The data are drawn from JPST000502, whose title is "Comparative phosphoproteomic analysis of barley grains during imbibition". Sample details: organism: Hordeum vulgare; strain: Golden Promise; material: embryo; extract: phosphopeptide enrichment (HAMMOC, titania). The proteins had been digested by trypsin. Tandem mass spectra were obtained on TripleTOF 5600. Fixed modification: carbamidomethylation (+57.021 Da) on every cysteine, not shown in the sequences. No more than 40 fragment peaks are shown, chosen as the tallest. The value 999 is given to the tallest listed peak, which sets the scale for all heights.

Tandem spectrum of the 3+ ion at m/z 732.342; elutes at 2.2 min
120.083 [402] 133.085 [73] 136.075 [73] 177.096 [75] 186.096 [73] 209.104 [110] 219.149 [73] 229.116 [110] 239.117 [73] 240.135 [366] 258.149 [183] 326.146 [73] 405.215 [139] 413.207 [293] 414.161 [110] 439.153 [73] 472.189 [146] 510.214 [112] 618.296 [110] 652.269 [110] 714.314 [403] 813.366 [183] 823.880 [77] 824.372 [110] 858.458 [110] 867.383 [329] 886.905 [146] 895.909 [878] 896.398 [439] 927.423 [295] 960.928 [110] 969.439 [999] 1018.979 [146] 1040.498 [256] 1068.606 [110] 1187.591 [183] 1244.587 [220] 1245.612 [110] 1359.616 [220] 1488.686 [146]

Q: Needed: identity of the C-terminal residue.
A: Lysine [K].

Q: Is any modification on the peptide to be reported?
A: No.

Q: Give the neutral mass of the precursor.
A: Taking the proton mass 1.00728 off the m/z and then multiplying by 3 gives 2194.004 Da.

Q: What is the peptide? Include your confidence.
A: ASVFGSSAEDGFLNVWDHEK
Reliability: high, 99%

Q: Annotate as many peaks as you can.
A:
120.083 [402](Imm-F) 133.085 [73](?) 136.075 [73](?) 177.096 [75](?) 186.096 [73](?) 209.104 [110](?) 219.149 [73](?) 229.116 [110](?) 239.117 [73](?) 240.135 [366](b3-H2O) 258.149 [183](b3) 326.146 [73](?) 405.215 [139](b4) 413.207 [293](y3) 414.161 [110](?) 439.153 [73](?) 472.189 [146](?) 510.214 [112](?) 618.296 [110](b7-H2O) 652.269 [110](?) 714.314 [403](y5) 813.366 [183](?) 823.880 [77](y14 2+) 824.372 [110](?) 858.458 [110](?) 867.383 [329](y15 2+) 886.905 [146](y16-H2O 2+) 895.909 [878](y16 2+) 896.398 [439](?) 927.423 [295](y7) 960.928 [110](y17-NH3 2+) 969.439 [999](y17 2+) 1018.979 [146](y18 2+) 1040.498 [256](y8) 1068.606 [110](?) 1187.591 [183](y9) 1244.587 [220](y10) 1245.612 [110](?) 1359.616 [220](y11) 1488.686 [146](y12)

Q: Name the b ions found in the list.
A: b3 and b4.

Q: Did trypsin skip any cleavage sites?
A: No site was missed.

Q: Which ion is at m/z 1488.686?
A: The peak at m/z 1488.686 is the ion y12, which here means the last 12 residues (EDGFLNVWDHEK), charge 1+.

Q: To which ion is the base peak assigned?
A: At m/z 969.439 the ion is y17 2+, which denotes the last 17 residues (FGSSAEDGFLNVWDHEK), charge 2+.